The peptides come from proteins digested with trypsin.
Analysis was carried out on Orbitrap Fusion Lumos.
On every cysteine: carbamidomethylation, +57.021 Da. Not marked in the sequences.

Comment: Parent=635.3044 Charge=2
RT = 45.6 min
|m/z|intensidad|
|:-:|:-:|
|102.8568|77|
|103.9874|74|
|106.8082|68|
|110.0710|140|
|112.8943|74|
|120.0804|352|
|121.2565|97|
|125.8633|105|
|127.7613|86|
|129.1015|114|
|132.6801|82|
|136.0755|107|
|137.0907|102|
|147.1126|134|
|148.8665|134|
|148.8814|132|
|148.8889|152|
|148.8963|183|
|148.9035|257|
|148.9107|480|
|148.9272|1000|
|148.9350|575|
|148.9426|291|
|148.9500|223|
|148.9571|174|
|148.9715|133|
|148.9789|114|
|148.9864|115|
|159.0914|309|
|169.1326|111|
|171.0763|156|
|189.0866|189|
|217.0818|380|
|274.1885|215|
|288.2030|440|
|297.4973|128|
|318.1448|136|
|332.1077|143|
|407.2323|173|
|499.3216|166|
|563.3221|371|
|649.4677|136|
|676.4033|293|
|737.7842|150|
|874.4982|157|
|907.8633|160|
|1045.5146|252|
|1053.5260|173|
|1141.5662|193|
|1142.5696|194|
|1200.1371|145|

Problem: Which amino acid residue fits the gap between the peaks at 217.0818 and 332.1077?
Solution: Gap: 115.0259 | Match: aspartate (D) | Residue mass: 115.0269

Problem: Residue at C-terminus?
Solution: Lysine, written K.

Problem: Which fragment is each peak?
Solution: y1 = 147.1126 | y3 = 407.2323 | y5 = 563.3221 | y6 = 676.4033 | y9 = 1053.5260 | b2 = 217.0818 | b3 = 332.1077 | y1-H2O = 129.1015 | y5-CH4SO = 499.3216 | y8-CH4SO = 874.4982 | a2 = 189.0866 | imm. F = 120.0804

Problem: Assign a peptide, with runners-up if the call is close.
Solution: {"TDDDFLGVM[Oxidation]LK": "99%"}

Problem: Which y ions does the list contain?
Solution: y1, y3, y5, y6 and y9.

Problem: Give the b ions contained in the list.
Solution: b2 and b3.

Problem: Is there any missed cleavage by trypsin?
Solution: No, none.